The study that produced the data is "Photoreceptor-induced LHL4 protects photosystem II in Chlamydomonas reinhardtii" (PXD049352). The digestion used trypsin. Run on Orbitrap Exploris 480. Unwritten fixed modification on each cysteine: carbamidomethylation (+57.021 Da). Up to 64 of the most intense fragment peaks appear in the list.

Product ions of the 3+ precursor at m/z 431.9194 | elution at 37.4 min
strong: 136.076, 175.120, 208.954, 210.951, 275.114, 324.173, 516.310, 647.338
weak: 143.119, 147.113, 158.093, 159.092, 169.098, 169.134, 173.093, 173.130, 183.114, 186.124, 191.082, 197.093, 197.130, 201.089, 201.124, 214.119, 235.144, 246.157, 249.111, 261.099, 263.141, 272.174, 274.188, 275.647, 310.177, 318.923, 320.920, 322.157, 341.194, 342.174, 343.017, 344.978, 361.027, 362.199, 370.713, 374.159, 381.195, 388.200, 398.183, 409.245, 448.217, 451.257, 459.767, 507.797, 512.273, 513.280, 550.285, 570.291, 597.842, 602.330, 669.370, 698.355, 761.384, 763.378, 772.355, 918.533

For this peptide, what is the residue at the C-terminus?
Arginine, i.e. R.

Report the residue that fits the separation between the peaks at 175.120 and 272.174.
The spacing comes out at 97.054. That corresponds to proline (P), residue mass 97.053.

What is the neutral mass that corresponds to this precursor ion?
In daltons, 1292.736, from (m/z − 1.00728) × 3.

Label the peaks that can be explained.
175.120 -> y1 | 272.174 -> y2 | 409.245 -> y7++ | 918.533 -> y8 | 459.767 -> y8++ | 516.310 -> y9++ | 597.842 -> y10++ | 263.141 -> b2 | 158.093 -> y1-NH3 | 451.257 -> y8-NH3++ | 507.797 -> y9-NH3++ | 235.144 -> a2 | 136.076 -> imm(Y)

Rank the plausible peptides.
VYLTGGFKRPR
Estimated confidence: very high, 99%

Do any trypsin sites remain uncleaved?
No cut occurred after K8, so the count is 1.